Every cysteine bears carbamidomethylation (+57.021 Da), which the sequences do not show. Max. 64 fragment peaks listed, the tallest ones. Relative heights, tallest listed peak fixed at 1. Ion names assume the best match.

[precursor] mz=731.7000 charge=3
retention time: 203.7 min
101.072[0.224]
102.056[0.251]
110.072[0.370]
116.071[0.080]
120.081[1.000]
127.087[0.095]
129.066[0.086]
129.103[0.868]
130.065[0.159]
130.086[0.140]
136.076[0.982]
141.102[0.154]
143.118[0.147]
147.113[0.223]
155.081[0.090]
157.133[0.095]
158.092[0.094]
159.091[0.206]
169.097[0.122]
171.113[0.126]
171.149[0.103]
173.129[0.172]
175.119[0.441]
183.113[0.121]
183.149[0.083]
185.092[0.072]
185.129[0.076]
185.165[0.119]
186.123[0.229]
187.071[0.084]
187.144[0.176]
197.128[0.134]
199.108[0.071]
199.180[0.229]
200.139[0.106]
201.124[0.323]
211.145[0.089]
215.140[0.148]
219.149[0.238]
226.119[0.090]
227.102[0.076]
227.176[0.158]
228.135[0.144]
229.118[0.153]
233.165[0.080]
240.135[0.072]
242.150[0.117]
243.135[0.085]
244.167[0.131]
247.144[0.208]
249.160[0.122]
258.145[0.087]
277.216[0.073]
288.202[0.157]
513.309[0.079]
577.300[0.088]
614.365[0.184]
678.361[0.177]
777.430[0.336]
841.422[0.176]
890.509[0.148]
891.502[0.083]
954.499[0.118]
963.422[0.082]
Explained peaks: 175.119 [y1 +R], 288.202 [y2 +L], 678.361 [y6], 841.422 [y7 +Y], 954.499 [y8 +I], 247.144 [b2 +FV], 963.422 [b9], 158.092 [y1-NH3], 513.309 [y5-CH4SO], 614.365 [y6-CH4SO], 890.509 [y8-CH4SO], 219.149 [a2], 102.056 [Imm-E], 120.081 [Imm-F], 136.076 [Imm-Y]
Peptide: FVVVCGDGEYIIYTAM[Oxidation]ALR
Reliability: 90%
Other possibilities: none
PTMs: oxidation on M16; Calculated monoisotopic mass: 2192.0646 Da; Bond coverage: 7 of 18; Source protein: Coatomer subunit beta' (COPB2, P35606); Residues: 366-384; Taxon: Homo sapiens; Measured neutral mass: 2192.078 Da

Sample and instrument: Sample source (organism): Homo sapiens. Experimental condition: material: peripheral blood mononuclear cells; treatment: inflammatory stimulation plus dexamethasone; extract: cytoplasmic proteins. The peptides come from proteins digested with trypsin. The experiment used HCD for fragmentation.